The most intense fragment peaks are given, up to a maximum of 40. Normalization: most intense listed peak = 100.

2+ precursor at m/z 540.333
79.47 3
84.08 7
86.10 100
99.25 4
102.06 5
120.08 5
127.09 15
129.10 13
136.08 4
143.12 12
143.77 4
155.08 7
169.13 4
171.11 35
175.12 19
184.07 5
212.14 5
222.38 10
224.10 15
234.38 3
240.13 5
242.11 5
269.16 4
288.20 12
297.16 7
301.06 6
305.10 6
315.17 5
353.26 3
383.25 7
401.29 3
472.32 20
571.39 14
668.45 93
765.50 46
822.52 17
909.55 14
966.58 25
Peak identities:
- 86.10: imm L/I
- 127.09: GP-CO internal
- 143.12: a2
- 155.08: GP internal
- 171.11: b2
- 175.12: y1
- 224.10: SGP-H2O internal
- 240.13: b3-H2O
- 242.11: SGP internal
- 288.20: y2
- 297.16: b4-H2O
- 315.17: b4
- 383.25: y7++
- 401.29: y3
- 472.32: y4
- 571.39: y5
- 668.45: y6
- 765.50: y7
- 822.52: y8
- 909.55: y9
- 966.58: y10
Interpretation: LGSGPPVAIIR
ID confidence: 99%
Elemental formula: C49H86N14O13; Calculated mass: 1078.6499 Da; Explained intensity: 84%; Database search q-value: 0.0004; Source protein: 4'-phosphopantetheinyl transferase domain-containing protein (SMACR_00760, A0A8S8ZZY8); Protein's organism: Sordaria macrospora

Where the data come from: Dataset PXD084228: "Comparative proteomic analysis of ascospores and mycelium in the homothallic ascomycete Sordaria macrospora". Origin (species): Sordaria macrospora. Recorded for this sample: genotype: wild type; medium: SWG medium. Digestion was done with trypsin. Fragment spectra were generated by HCD and measured on Q Exactive HF.